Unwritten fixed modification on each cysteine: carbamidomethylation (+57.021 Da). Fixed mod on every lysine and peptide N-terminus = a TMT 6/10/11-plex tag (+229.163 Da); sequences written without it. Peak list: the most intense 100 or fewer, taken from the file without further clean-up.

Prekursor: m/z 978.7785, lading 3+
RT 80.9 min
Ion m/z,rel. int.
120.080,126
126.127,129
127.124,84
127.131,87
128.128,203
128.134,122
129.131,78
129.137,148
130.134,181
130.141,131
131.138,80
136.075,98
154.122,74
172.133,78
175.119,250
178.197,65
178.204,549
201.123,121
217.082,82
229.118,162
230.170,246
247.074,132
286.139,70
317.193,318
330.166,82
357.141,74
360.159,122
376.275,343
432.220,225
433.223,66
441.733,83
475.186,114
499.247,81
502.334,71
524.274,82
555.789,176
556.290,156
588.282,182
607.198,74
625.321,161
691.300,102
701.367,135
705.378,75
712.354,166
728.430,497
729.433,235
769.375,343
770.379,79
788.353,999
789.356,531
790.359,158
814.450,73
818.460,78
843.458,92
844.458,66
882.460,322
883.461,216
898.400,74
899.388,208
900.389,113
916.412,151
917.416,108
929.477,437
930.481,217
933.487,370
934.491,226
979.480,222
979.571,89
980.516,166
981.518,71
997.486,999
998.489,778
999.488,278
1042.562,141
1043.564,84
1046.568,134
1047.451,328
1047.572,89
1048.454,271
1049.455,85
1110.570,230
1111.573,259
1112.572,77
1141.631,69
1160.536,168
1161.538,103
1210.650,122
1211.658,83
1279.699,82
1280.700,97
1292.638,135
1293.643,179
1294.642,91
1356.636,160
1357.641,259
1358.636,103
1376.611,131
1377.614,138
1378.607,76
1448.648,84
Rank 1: M(ox)FTSGIDLMDMASELMQPSGDDAAR
How sure: confident, 99%
Modifications: oxidation on M1
Error: +0.6 ppm
Bond coverage: 17 of 24
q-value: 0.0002
Protein match: Delta(3,5)-Delta(2,4)-dienoyl-CoA isomerase, mitochondrial (Ech1, O35459)
Protein positions: 112-136
Assigned peaks:
y1: 175.119
y3: 317.193
y4: 432.220
y7: 691.300
y8: 788.353
y9: 916.412
y10: 1047.451
y11: 1160.536
y13: 1376.611
b2: 524.274
b3: 625.321
b4: 712.354
b5: 769.375
b6: 882.460
b7: 997.486
b8: 1110.570
b10: 1356.636
y9-H2O: 898.400
y9-NH3: 899.388
b5-CH4SO: 705.378
b6-CH4SO: 818.460
b7-CH4SO: 933.487
b8-CH4SO: 1046.568
b10-CH4SO: 1292.638
ID-CO internal: 201.123
SE internal: 217.082
ID internal: 229.118
MD internal: 247.074
GID internal: 286.139
SEL internal: 330.166
PSGD internal: 357.141
DLM internal: 360.159
DLMD internal: 475.186
Imm-F: 120.080
cleaved tag: 230.170
reporter: 126.127
reporter: 127.124
reporter: 127.131
reporter: 128.128
reporter: 128.134
reporter: 129.131
reporter: 129.137
reporter: 130.134
reporter: 130.141
reporter: 131.138
y4 13C: 433.223
b5 13C: 770.379
y8 13C: 789.356
y8 13C2: 790.359
b6 13C: 883.461
y9-NH3 13C: 900.389
y9 13C: 917.416
b7-CH4SO 13C: 934.491
b7 13C: 998.489
b7 13C2: 999.488
b8-CH4SO 13C: 1047.572
y10 13C: 1048.454
y10 13C2: 1049.455
b8 13C: 1111.573
b8 13C2: 1112.572
y11 13C: 1161.538
b10-CH4SO 13C: 1293.643
b10-CH4SO 13C2: 1294.642
b10 13C: 1357.641
b10 13C2: 1358.636
y13 13C: 1377.614
y13 13C2: 1378.607

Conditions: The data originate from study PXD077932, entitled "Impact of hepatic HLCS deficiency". Sampled organism(s): Mus musculus. Sample conditions: run type: fraction series; material: liver; genotype: Hlcs floxed; time: 24 h fasted; tmt mix: eGFP-injected control and iCre-injected Hlcs liver knockout; fraction: 6. Digestion of the proteins employed trypsin. The measurements used Orbitrap Fusion Lumos as the mass spectrometer and HCD for fragmentation.